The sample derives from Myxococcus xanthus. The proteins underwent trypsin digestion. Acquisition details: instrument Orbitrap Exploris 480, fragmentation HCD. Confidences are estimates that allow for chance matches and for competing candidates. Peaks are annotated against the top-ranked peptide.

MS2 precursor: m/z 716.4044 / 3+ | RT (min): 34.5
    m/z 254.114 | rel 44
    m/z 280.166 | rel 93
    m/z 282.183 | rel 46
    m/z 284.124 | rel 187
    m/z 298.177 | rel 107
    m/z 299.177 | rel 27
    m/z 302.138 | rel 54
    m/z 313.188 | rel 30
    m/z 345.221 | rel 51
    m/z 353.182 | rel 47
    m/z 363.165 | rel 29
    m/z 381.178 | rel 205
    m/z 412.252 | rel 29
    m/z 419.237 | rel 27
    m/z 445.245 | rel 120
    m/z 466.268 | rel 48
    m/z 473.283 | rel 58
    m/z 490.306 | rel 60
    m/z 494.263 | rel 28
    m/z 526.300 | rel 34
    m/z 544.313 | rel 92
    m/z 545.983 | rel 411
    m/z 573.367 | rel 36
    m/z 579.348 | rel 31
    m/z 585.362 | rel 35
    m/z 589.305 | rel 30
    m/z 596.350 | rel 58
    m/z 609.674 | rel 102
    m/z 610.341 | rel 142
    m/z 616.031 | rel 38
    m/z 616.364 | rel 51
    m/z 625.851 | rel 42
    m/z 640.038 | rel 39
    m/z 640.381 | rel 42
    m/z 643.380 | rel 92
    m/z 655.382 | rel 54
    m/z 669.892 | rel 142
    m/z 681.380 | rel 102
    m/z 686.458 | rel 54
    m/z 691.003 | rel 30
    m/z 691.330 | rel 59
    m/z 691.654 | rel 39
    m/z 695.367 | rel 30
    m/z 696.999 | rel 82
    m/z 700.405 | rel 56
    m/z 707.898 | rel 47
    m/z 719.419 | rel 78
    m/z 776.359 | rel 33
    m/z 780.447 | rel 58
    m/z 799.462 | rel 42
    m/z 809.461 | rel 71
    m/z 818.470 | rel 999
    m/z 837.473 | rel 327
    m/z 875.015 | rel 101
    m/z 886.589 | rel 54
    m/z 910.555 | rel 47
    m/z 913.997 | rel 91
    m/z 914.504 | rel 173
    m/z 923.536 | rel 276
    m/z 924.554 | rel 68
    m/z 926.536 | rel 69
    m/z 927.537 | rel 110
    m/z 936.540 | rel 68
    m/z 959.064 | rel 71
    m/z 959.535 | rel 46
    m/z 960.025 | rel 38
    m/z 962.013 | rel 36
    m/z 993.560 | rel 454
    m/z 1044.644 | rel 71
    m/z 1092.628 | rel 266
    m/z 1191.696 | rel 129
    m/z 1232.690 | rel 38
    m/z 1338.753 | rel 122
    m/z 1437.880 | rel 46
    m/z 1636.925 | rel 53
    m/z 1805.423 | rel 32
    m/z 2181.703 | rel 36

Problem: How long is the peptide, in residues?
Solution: The peptide has 21 residues.

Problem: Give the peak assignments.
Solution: 345.221 is y3 +GLR, 473.283 is y4 +Q, 610.341 is y5 +H, 681.380 is y6 +A, 780.447 is y7 +V, 837.473 is y8 +G, 419.237 is y8++, 936.540 is y9 +V, 993.560 is y10 +G, 1092.628 is y11 +V, 1191.696 is y12 +V, 596.350 is y12++, 1338.753 is y13 +F, 669.892 is y13++, 719.419 is y14++ +V, 818.470 is y16++ +PT, 875.015 is y17++ +L, 923.536 is y18++ +P, 616.031 is y18+++, 959.064 is y19++ +A, 302.138 is b3 +ETA, 809.461 is y16-H2O++, 284.124 is b3-H2O, 381.178 is b4-H2O, 494.263 is b5-H2O, 280.166 is int PTV-H2O, 282.183 is int APL, 298.177 is int PTV, 313.188 is int VGVG, 445.245 is int PTVF, 544.313 is int PTVFV, 643.380 is int PTVFVV, 655.382 is int PLPTVF, 616.364 is y18+++ 13C

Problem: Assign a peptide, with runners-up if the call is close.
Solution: ETAPLPTVFVVGVGVAHQGLR (prob. 0.99)